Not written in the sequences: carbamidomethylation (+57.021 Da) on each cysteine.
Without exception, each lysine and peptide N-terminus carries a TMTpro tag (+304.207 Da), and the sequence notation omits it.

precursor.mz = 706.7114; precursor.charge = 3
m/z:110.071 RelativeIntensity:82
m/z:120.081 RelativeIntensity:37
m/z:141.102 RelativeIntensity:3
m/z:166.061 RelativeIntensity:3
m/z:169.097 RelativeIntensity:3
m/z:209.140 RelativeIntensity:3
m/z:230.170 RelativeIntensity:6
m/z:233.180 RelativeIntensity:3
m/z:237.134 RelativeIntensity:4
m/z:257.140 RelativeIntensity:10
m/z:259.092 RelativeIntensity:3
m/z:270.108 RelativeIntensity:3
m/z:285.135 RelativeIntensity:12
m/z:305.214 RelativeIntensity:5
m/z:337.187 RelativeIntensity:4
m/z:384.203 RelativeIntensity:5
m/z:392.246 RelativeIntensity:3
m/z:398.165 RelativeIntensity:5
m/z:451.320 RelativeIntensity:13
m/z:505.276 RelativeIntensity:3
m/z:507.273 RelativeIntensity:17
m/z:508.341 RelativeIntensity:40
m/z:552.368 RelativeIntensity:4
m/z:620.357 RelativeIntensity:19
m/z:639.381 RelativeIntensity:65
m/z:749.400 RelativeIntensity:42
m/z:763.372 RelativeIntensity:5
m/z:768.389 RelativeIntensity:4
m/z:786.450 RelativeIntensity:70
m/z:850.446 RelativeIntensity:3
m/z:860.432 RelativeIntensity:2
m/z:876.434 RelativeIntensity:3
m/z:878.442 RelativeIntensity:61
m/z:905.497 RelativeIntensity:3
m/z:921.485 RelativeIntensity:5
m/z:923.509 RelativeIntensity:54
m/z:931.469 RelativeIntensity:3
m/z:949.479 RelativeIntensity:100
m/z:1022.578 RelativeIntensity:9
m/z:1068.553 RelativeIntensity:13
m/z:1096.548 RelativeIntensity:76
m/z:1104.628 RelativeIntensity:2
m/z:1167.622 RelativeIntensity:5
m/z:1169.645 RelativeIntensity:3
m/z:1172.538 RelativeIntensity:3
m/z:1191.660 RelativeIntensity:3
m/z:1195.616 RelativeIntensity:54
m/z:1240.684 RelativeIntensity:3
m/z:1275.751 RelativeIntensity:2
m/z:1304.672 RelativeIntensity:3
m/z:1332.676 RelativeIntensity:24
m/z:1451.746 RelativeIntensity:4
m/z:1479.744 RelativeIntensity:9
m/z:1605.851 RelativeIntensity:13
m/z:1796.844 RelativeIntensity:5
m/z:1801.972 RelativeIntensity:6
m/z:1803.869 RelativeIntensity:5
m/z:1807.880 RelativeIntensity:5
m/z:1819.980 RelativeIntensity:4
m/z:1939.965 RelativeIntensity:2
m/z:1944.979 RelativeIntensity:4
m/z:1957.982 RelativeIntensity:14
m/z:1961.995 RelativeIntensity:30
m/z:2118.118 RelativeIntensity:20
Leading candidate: SDLEEAFVHFMGK
Posterior probability: 99%
Modifications: only the fixed ones | Molecular formula: C84[13C]14H150N18[15N]4O27S | Theoretical neutral mass: 2117.1113 Da | Bonds covered: 12 of 12 | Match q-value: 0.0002 | Protein match: ADP-dependent glucokinase (Adpgk, G3V784) | Organism: Rattus norvegicus | Observed mass: 2117.112 Da
Ions assigned: 110.071 = H immonium, 120.081 = F immonium, 209.140 = int. VH-CO, 237.134 = int. VH, 257.140 = int. HF-CO, 259.092 = int. EE, 285.135 = int. HF, 305.214 = tag ion, 384.203 = int. FVH, 392.246 = b1, 451.320 = y1, 507.273 = b2, 508.341 = y2, 620.357 = b3, 639.381 = y3, 749.400 = b4, 786.450 = y4, 850.446 = a5, 860.432 = b5-H2O, 878.442 = b5, 921.485 = a6, 923.509 = y5, 931.469 = b6-H2O, 949.479 = b6, 1022.578 = y6, 1068.553 = a7, 1096.548 = b7, 1167.622 = a8, 1169.645 = y7, 1195.616 = b8, 1240.684 = y8, 1304.672 = a9, 1332.676 = b9, 1451.746 = a10, 1479.744 = b10, 2118.118 = p

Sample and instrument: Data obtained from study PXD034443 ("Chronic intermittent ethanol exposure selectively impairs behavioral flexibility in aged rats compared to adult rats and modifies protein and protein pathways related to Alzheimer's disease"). Sample species: Rattus norvegicus. Experimental condition: material: hippocampus; time: young adult (8 weeks old at start); tmt mix: ethanol gavage and water gavage rats; fraction: 8. Digestion enzyme: trypsin. The measurements were made on Q Exactive HF.